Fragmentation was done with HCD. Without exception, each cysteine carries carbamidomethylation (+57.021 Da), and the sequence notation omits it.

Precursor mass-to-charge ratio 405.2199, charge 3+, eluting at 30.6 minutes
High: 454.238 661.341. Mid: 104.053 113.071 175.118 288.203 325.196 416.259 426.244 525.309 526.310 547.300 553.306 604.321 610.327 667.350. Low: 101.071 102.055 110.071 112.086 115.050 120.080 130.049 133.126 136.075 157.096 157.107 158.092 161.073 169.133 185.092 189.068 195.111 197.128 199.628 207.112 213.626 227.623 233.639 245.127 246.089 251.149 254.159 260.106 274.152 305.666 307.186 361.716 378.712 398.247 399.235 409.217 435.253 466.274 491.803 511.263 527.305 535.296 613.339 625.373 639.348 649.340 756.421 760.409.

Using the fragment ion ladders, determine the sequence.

The uncharged mass of the precursor at m/z 405.2199 (3+) is 1212.638 Da.

The y ladder begins at 19.018 (water plus a proton) and is read from the C-terminus:
y1 175.118: +156.100 = R
y2 288.203: +113.085 = L/I
y3 416.259: +128.056 = Q
y4 547.300: +131.041 = M
y5 604.321: +57.021 = G
y6 661.341: +57.020 = G
y7 760.409: +99.068 = V
Subtracting the last y ion from MH+: 453.24 = an unread stretch

b series, read from the N-terminus, starting from a proton (1.007):
b2 254.159: +253.152 = a gap that could be P + R
b3 325.196: +71.037 = A
b4 454.238: +129.042 = E
b5 553.306: +99.068 = V
b6 610.327: +57.021 = G
b7 667.350: +57.023 = G

Together the steps give {253.152}AEVGGMQLR, with each open stretch written as its mass. Read L as L or I.

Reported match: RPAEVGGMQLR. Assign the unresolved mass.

RP weighs 253.154, for the gap of 253.152.
Whole peptide: calculated 1212.640 Da, measured 1212.638.

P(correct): 0.99
Assignments: 101.07: imm. Q, 102.06: imm. E, 104.05: imm. M, 112.09: imm. R-NH3, 115.05: internal GG, 157.10: internal VG, 157.11: y(1)-H2O, 158.09: y(1)-NH3, 161.07: internal GM-CO, 175.12: y(1), 189.07: internal GM, 227.62: b(4)^2, 246.09: internal GGM, 254.16: b(2), 260.11: internal MQ, 274.15: y(4)^2, 288.20: y(2), 305.67: b(6)^2, 307.19: b(3)-H2O, 325.20: b(3), 398.25: y(3)-H2O, 399.24: y(3)-NH3, 416.26: y(3), 426.24: a(4), 454.24: b(4), 511.26: b(10)-H2O^2, 525.31: a(5), 535.30: b(5)-H2O, 547.30: y(4), 553.31: b(5), 604.32: y(5), 610.33: b(6), 649.34: b(7)-H2O, 661.34: y(6), 667.35: b(7), 760.41: y(7)